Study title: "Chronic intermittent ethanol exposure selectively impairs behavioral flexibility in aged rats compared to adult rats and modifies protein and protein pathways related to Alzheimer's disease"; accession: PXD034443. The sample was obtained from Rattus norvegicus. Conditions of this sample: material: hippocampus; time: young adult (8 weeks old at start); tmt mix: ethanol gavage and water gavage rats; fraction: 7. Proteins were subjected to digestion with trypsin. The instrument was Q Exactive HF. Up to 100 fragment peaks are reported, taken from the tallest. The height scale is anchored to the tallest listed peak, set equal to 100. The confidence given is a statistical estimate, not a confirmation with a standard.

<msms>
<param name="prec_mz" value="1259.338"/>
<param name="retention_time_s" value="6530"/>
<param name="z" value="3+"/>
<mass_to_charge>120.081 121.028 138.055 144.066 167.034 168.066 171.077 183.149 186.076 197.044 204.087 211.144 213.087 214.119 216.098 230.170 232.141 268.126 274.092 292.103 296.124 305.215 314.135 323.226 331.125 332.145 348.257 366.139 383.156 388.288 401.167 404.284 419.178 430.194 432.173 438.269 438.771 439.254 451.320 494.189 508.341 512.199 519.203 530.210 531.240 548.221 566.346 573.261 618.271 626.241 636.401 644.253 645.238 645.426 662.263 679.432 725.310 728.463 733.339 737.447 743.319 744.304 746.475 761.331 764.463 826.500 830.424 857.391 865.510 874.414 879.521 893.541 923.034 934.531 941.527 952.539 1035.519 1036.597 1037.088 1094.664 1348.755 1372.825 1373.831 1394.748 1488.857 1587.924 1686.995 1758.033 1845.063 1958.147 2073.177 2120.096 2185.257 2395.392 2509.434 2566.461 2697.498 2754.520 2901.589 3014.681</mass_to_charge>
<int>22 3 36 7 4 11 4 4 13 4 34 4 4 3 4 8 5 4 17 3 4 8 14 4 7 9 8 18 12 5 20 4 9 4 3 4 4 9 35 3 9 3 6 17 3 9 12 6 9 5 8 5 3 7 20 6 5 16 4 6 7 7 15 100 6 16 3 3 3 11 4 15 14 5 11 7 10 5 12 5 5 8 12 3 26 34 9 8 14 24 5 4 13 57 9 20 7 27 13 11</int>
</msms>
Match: [Acetyl]-TSTSENVLFGMGNPLLDISAVVDK[TMTpro]DFLDK[TMTpro]
Estimated confidence: 99%
Modified residues: acetylation on the N-terminus, a TMTpro tag on K24 and a TMTpro tag on K29
Matched intensity: 52%
Backbone bonds with an ion: 20 of 28
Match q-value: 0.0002
Fragment annotation:
761.331 b_7
451.320 y_1
1587.924 y_8
1488.857 y_7
1958.147 y_12
120.081 immonium F
401.167 b_4-H2O
662.263 b_6
530.210 b_5-H2O
826.500 y_4
746.475 int(VVDK[TMTpro])
314.135 b_3-H2O
1845.063 y_11
923.034 y_11^2
1373.831 y_6
566.346 y_2
1037.088 y_13^2
941.527 y_5
874.414 b_8
332.145 b_3
419.178 b_4
1686.995 y_9
548.221 b_5
439.254 int(PLLD)
1758.033 y_10
305.215 tag ion
744.304 b_7-NH3
144.066 b_1
743.319 b_7-H2O
331.125 int(SEN)
679.432 y_3
644.253 b_6-H2O
2073.177 y_13
211.144 int(PL)
430.194 int(SENV)
438.269 int(NPLL)
183.149 int(PL-CO)
879.521 y_10^2
213.087 b_2-H2O
733.339 a_7
645.238 b_6-NH3
214.119 int(NV)
432.173 int(TSEN)
857.391 b_8-NH3